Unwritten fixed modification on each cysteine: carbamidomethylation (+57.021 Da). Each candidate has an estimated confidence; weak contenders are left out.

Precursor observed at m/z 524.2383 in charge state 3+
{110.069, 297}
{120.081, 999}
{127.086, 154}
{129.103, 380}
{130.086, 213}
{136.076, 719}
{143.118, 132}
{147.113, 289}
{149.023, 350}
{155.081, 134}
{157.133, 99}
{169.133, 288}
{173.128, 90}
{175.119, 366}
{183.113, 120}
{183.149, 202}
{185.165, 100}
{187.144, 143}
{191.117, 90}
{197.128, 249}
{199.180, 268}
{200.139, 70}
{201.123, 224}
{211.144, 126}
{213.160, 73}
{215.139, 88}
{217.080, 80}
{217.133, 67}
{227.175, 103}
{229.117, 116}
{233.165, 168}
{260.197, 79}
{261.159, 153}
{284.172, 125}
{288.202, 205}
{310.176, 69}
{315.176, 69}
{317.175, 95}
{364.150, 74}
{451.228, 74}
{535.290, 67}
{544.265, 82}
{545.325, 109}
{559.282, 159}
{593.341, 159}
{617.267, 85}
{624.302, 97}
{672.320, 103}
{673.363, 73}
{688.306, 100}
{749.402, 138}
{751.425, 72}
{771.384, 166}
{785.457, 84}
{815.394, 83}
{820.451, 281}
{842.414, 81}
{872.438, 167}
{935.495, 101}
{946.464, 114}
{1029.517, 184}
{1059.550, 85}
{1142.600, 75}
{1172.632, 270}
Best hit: GPFSEFAFADAM[Oxidation]HK
Probability: 90%
Modified residues: oxidation on M12
Calculated mass: 1569.6922 Da
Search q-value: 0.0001
From protein: Putative nadh-ubiquinone oxidoreductase 42 kD subunit (G4VN60)
Protein positions: 181-194
Measured neutral mass: 1569.693 Da
Residues the ladder does not order: G1-P2, F3-F8, D10-M12
Peak annotations: imm(H) at 110.069, imm(F) at 120.081, a2 at 127.086, y1-H2O at 129.103, y1-NH3 at 130.086, y1 at 147.113, b2 at 155.081, y2 at 284.172, internal-FSE at 364.150, y5 at 617.267, y6 at 688.306, y8-CH4SO at 842.414

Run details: The sample analysed here came from Schistosoma mansoni. Recorded for this sample: material: male head; time: adult, 45 days after mouse infection; sex: male. The digest was prepared with trypsin.